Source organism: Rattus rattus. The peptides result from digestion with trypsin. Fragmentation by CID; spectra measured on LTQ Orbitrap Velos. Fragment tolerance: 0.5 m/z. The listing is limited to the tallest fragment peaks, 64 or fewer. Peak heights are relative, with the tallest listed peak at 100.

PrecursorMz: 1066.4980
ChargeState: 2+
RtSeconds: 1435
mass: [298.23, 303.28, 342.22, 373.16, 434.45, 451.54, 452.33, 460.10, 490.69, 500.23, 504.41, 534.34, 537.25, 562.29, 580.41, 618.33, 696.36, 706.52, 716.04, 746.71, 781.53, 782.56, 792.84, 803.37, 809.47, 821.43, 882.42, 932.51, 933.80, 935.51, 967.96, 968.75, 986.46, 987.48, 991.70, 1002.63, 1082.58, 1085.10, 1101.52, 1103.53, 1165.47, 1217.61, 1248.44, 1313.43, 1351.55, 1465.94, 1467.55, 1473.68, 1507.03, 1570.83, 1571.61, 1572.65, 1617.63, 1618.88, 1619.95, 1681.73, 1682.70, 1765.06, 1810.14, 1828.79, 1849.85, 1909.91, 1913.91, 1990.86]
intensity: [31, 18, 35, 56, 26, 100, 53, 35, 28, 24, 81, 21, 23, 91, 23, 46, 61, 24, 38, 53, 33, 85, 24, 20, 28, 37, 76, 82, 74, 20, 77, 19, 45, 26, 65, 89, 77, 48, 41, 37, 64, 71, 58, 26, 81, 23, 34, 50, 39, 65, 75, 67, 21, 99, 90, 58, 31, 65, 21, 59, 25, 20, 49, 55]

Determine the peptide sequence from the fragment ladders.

Precursor neutral mass is 2130.981 Da (m/z 1066.4980, charge state 2+).

y series, C-terminal residue first, counted from water plus a proton (19.018):
y1 451.54: +432.52 = K(+304.21)
y2 580.41: +128.87 = E
y4 781.53: +201.12 = possibly N + S
y ion 1082.58: +301.05 = possibly D + W
y ion 1473.68: +391.10 = an unread stretch
y ion 1570.83: +97.15 = P
What is left from the last y ion to MH+: 561.16 = possibly A + W, or C(+57.02) + P, or E + Q, or R + T, after taking off the terminal +304.21

b series from the N-terminal end, starting value H+ (1.007):
b1 434.45: +433.44 = E with the terminal +304.21
b2 562.29: +127.84 = Q
b ion 935.51: +373.22 = an unread stretch
b ion 1165.47: +229.96 = possibly D + D, or E + T, or M + V
b ion 1351.55: +186.08 = possibly W, or A + D, or E + G, or S + V
b ion 1465.94: +114.39 = N
b ion 1681.73: +215.79 = possibly D + T, or E + S
From the final b ion to the full peptide (MH+, water subtracted): 432.25 = K(+304.21)

Joining the ladders at b 935.51 and y 1473.68: 276.19 = possibly E + F, or E + M(+15.99), or L/I + Y
Joining the ladders at b 935.51 and y 1082.58: 114.91 = D
Joining the ladders at b 1165.47 and y 1082.58: 115.05 = D
Joining the ladders at b 1465.94 and y 580.41: 86.65 = S

Sequence with mass gaps: (itraq8)-EQP[276.19]DD[186.08]NSEK(itraq8).

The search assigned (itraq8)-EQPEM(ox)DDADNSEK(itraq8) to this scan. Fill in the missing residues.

276.19 Da is EM(ox), whose residues add up to 276.078.
186.08 Da is AD, whose residues add up to 186.064.
Peptide mass: 2130.984 Da (calculated).

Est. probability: 99%
Marked peaks:
mz,ion
434.45,b1
451.54,y1
534.34,a2
562.29,b2
580.41,y2
781.53,y4
935.51,b5
1082.58,y7
1165.47,b7
1351.55,b9
1465.94,b10
1473.68,y10
1570.83,y11
1681.73,b12
1682.70,b12 isotope